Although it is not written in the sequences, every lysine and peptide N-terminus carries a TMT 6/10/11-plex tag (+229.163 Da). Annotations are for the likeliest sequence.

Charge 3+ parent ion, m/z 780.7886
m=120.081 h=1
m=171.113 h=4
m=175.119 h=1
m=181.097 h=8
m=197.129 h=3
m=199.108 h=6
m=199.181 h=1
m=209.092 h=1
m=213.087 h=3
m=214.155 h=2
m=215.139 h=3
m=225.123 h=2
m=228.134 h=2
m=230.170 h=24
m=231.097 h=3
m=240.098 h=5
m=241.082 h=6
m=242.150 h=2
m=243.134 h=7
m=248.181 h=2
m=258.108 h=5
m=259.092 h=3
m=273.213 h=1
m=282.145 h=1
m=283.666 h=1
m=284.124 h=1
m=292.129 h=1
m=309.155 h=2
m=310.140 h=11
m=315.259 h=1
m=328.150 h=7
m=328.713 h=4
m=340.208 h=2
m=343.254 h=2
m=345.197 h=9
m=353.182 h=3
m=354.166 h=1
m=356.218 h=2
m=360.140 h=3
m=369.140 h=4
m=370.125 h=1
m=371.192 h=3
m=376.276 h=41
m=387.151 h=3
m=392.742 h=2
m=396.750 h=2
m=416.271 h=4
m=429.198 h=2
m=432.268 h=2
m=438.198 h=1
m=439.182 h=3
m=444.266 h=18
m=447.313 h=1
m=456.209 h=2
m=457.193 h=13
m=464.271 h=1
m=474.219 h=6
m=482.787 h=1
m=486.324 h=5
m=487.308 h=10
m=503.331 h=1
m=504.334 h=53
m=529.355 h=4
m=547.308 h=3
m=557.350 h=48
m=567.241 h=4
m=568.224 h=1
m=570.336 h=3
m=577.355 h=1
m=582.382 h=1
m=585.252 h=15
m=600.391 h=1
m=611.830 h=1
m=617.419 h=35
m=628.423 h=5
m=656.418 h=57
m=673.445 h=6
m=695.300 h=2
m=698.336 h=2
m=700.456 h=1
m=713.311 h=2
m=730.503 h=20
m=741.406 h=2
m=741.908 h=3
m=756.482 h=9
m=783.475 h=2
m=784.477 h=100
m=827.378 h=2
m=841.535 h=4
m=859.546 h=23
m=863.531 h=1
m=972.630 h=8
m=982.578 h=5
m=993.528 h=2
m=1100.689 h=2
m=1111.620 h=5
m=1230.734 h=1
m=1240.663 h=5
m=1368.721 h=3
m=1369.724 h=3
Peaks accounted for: y1 +K (376.28); y2 +Q (504.33); y3 +L (617.42); y4 +L (730.50); y5 +E (859.55); y6 +I (972.63); y7 +Q (1100.69); b1 +D (345.20); b2 +V (444.27); b3 +L (557.35); b4 +V (656.42); b5 +Q (784.48); b7 +PT (982.58); b8 +E (1111.62); b9 +E (1240.66); b10 +Q (1368.72); y2-H2O (486.32); y2-NH3 (487.31); y3-NH3 (600.39); y5-H2O (841.54); a2 (416.27); a3 (529.36); a4 (628.42); a5 (756.48); int(PT-CO) (171.11); int(PT-H2O) (181.10); int(PT) (199.11); int(TE-H2O) (213.09); int(QI-CO) (214.16); int(IE-CO) (215.14); int(IE-H2O) (225.12); int(VQ) (228.13); int(TE) (231.10); int(EQ-H2O) (240.10); int(EE-H2O) (241.08); int(QI) (242.15); int(IE) (243.13); int(EQ) (258.11); int(EE) (259.09); int(PTE-H2O) (310.14); int(PTE) (328.15); int(EQI-H2O) (353.18); int(IEL) (356.22); int(TEE) (360.14); int(EEQ-H2O) (369.14); int(EQI) (371.19); int(EEQ) (387.15); int(QPTE) (456.21); int(PTEE) (457.19); int(PTEEQ) (585.25); int(PTEEQI) (698.34); tag ion (230.17); b10 M+1 (1369.72)
Hits:
- DVLVQPTEEQIELLQK 99%
Formula: C99[13C]8H180N22[15N]2O33; Calculated monoisotopic mass: 2339.3354 Da; Backbone bonds with an ion: 14 of 15; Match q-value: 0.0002

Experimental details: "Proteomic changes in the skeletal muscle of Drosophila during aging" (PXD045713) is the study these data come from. Material from Drosophila melanogaster was analysed. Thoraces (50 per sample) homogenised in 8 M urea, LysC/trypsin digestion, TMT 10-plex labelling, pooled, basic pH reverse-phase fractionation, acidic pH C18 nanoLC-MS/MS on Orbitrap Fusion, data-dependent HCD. Sample details: run type: fraction series; strain: w1118; material: thorax (skeletal muscle), male; mixed conditions: age 1 week and 8 weeks; fraction: 12. Protease used: trypsin. The mass spectrometer used was Orbitrap Fusion, with HCD as the fragmentation method.